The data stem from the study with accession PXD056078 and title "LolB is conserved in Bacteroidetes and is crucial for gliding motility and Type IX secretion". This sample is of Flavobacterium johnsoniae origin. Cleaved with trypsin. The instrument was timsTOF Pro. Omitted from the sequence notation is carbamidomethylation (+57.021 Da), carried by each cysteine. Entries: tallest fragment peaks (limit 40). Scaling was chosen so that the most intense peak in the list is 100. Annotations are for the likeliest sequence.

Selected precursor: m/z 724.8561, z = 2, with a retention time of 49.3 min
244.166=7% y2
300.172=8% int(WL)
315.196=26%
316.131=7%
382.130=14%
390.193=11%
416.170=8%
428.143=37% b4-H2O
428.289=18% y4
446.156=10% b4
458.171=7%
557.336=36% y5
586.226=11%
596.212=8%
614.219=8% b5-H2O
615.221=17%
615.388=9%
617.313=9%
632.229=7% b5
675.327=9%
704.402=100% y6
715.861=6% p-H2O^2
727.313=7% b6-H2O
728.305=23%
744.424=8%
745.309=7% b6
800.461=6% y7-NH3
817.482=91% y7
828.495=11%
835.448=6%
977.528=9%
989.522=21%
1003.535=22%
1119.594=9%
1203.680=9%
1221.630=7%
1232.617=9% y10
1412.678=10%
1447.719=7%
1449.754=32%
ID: ESNDWLFEIAPK (near certain, 99%)
PTMs: none
Mass error: -0.5 ppm
Backbone bonds with an ion: 7 of 11
Organism: Flavobacterium johnsoniae
Order taken from the database: E1-S2, N3-D4, I9-A10, P11-K12